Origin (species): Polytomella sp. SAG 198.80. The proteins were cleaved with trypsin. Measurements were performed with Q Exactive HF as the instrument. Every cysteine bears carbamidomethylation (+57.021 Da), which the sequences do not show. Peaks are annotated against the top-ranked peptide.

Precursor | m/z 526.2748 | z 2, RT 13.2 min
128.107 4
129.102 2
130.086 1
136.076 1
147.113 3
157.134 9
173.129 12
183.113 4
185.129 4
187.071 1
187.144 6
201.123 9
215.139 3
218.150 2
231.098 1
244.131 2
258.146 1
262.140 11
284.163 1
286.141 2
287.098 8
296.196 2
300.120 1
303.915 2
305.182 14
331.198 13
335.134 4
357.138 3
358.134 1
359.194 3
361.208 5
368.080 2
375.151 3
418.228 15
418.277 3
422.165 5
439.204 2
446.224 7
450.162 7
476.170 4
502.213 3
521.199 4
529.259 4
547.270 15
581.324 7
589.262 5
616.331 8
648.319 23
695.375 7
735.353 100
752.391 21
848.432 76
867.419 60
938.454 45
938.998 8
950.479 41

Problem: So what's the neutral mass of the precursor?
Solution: In daltons, 1050.535, from (m/z − 1.00728) × 2.

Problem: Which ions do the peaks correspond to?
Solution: y_1 (147.113) | y_2 (218.150) | y_3 (305.182) | y_5 (581.324) | y_6 (695.375) | y_7 (752.391) | y_8 (867.419) | y_9 (938.454) | b_2 (185.129) | y_1-H2O (129.102) | y_1-NH3 (130.086) | y_2-NH3 (201.123) | a_2 (157.134) | AD internal (187.071) | DGN internal (287.098) | GNY internal (335.134) | ADGN internal (358.134) | DGNY internal (450.162) | Y immonium (136.076)

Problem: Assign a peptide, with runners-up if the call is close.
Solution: {"LADGNYISAK": "almost certain, 99%"}
Further peaks fit a co-eluting peptide: VTLSTEGVDK, charge 2, m/z 524.78; its peaks: y_2 (262.140) | y_3 (361.208) | y_4 (418.228) | y_5 (547.270) | y_6 (648.319) | y_7 (735.353) | y_8 (848.432)